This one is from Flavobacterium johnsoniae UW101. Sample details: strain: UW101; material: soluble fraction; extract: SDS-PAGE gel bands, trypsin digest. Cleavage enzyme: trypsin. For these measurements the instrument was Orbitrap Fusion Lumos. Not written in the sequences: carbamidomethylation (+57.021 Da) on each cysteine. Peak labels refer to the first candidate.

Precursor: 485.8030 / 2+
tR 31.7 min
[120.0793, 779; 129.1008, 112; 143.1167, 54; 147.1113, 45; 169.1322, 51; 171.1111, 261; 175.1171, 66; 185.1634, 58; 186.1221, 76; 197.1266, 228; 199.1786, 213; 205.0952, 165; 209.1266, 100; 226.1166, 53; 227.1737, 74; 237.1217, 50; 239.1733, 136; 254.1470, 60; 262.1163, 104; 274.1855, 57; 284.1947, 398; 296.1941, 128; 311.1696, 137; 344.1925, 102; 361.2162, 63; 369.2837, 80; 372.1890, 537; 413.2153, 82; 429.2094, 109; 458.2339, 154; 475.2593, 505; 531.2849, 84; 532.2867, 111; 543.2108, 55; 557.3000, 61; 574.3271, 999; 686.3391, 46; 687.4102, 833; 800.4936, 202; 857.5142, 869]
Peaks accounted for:
mz,ion
143.12,a(2)
171.11,b(2)
186.12,y(1)-NH3
199.18,LL-CO internal
227.17,LL internal
274.19,y(2)
284.19,b(3)
344.19,y(3)-NH3
361.22,y(3)
458.23,y(4)-NH3
475.26,y(4)
557.30,y(5)-NH3
574.33,y(5)
687.41,y(6)
800.49,y(7)
857.51,y(8)
Match: IGLLVNSAR[+28.0313] [highly likely]
Molecular formula: C43H79N13O12; Mass error: -5.8 ppm; Protein: Orotidine 5'-phosphate decarboxylase (pyrF, A5FHG4); Order taken from the database: A8-R9